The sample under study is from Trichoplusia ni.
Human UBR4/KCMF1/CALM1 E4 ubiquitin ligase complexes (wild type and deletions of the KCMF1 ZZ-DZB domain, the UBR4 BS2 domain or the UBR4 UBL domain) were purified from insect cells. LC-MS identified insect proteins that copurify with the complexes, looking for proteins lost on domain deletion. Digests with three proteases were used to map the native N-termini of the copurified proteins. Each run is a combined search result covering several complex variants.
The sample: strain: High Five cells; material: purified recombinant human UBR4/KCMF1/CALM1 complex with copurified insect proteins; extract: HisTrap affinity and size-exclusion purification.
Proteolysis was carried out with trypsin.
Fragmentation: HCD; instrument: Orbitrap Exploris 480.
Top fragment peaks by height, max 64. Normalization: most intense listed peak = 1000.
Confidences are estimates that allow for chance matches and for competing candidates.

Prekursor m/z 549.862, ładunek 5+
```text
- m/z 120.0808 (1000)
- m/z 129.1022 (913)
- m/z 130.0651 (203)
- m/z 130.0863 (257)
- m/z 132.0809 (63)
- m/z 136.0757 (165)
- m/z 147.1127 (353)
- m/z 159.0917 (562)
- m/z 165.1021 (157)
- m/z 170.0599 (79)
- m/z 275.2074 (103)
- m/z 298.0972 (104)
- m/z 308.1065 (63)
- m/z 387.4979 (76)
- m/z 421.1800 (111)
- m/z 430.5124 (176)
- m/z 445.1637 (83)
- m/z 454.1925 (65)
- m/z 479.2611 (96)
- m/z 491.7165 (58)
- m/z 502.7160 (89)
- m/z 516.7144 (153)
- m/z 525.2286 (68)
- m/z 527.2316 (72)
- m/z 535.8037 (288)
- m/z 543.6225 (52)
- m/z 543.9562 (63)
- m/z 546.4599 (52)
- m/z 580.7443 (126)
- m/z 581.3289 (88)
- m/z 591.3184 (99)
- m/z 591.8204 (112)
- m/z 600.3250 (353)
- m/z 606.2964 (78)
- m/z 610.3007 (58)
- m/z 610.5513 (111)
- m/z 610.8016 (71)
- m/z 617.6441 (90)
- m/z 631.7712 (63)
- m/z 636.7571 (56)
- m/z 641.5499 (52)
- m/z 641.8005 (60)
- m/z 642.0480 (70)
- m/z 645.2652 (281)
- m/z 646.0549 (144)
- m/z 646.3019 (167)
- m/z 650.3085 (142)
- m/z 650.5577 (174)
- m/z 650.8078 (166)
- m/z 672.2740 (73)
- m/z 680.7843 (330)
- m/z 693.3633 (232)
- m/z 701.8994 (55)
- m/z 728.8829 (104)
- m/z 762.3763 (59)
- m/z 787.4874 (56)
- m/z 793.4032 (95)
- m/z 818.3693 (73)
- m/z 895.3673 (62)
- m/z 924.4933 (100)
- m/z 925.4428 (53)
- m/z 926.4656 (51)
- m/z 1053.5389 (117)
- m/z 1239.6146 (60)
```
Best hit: FC[Carbamidomethyl]HQQGHHQEAWEIERFSYKK
How sure: almost certain
Calculated mass: 2744.2666 Da; Share of listed intensity explained: 68%; Cleavages seen: 12 of 20; From protein: Remodeling and spacing factor 1-like (LOC113497447, A0A7E5VXF6); Position in protein: 80-100; Protein's organism: Trichoplusia ni; Observed mass: 2744.274 Da
Matched peaks: immonium F 120.0808 | y1-H2O 129.1022 | immonium W 159.0917 | y1 147.1127 | y9²⁺ 600.3250 | b11²⁺ 680.7843 | y8²⁺ 535.8037 | b10²⁺ 645.2652 | y1-NH3 130.0863 | y10²⁺ 693.3633 | b10³⁺ 430.5124 | immonium Y 136.0757 | b8²⁺ 516.7144 | b9²⁺ 580.7443 | y9-H2O²⁺ isotope 591.8204 | y11²⁺ 728.8829 | internal-C[Carbamidomethyl]H 298.0972 | y2 275.2074 | y9-H2O²⁺ 591.3184 | y7²⁺ 479.2611 | y12²⁺ 793.4032 | y14³⁺ 617.6441 | b3 445.1637 | b9³⁺ 387.4979 | b11-NH3²⁺ 672.2740 | b11³⁺ 454.1925 | b2 308.1065 | b7 895.3673 | b10-NH3²⁺ 636.7571 | parent-NH3⁵⁺ 546.4599